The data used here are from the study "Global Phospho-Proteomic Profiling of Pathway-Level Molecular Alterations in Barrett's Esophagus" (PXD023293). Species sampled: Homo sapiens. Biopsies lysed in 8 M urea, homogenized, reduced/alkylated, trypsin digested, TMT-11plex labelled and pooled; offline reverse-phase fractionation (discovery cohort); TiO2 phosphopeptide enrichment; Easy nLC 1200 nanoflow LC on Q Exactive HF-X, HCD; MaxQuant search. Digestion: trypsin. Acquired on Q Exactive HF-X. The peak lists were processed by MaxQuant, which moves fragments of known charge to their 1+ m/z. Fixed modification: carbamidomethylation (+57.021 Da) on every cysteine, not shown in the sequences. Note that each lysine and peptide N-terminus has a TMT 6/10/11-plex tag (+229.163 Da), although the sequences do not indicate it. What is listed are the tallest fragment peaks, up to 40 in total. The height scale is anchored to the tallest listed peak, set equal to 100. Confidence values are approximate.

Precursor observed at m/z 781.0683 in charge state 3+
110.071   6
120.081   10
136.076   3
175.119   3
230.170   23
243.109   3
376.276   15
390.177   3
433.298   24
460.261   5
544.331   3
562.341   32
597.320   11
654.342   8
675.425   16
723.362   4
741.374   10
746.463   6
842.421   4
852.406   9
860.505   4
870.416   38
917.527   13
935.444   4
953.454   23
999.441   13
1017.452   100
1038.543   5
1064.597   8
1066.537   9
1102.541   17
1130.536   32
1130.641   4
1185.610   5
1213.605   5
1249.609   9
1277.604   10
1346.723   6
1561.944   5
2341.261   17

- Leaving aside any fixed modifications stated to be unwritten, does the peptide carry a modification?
  Yes - oxidation on M7.

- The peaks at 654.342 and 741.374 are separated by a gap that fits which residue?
  A residue mass of 87.032, that of serine (S), matches the observed gap of 87.032.

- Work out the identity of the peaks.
  y1 +K at 376.276, y2 +G at 433.298, y3 +E at 562.341, y4 +I at 675.425, y5 +A at 746.463, y6 +N at 860.505, y7 +G at 917.527, y8 +F at 1064.597, b2 +TE at 460.261, b3 +H at 597.320, b4 +G at 654.342, b5 +S at 741.374, b6 +E at 870.416, b7 +M(ox) at 1017.452, b8 +L at 1130.536, b9 +F at 1277.604, y3-H2O at 544.331, b5-H2O at 723.362, b6-H2O at 852.406, b7-CH4SO at 953.454, b7-H2O at 999.441, b8-CH4SO at 1066.537, b9-CH4SO at 1213.605, a6 at 842.421, a8 at 1102.541, a9 at 1249.609, int(GNA) at 243.109, int(FGNA) at 390.177, immonium H at 110.071, immonium F at 120.081, tag ion at 230.170

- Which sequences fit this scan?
  TEHGSEM(ox)LFFGNAIEGK [99%]

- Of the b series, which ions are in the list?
  b2, b3, b4, b5, b6, b7, b8 and b9.

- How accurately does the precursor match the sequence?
  m/z calculated: 781.0681. Resulting error: +0.2 ppm.